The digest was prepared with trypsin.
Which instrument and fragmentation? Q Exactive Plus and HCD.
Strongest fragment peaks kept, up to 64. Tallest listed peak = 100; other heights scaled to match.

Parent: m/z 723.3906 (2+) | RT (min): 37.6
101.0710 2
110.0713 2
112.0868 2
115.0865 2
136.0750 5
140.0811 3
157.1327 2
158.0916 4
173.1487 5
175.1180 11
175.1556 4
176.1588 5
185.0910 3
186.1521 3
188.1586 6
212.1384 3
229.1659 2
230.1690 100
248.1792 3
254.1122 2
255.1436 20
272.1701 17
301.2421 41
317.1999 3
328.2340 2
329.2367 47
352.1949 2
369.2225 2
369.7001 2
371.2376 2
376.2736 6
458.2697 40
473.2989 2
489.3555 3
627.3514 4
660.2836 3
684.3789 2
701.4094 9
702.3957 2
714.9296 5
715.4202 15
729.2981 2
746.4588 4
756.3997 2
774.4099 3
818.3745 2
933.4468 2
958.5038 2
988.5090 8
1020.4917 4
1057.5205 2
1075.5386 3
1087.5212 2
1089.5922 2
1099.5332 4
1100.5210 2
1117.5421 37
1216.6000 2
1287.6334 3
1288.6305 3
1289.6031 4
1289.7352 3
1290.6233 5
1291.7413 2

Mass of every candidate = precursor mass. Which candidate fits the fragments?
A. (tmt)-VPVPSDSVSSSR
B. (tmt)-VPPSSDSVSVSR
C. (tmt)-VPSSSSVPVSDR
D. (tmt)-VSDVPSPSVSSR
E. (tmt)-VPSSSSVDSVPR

Answer E: (tmt)-VPSSSSVDSVPR. Matched b and y fragment ions: 4 for A, 4 for B, 6 for C, 3 for D and 10 for E.

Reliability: 0.99
Peak labels:
  112.0868 immonium R-NH3
  158.0916 y1-NH3
  175.1180 y1
  185.0910 internal PS
  230.1690 cleaved tag
  255.1436 y2-NH3
  272.1701 y2
  301.2421 a1
  329.2367 b1
  371.2376 y3
  458.2697 y4
  756.3997 b6-H2O
  774.4099 b6
  988.5090 b8
  1020.4917 y10
  1057.5205 b9-H2O
  1075.5386 b9
  1099.5332 y11-H2O
  1100.5210 y11-NH3
  1117.5421 y11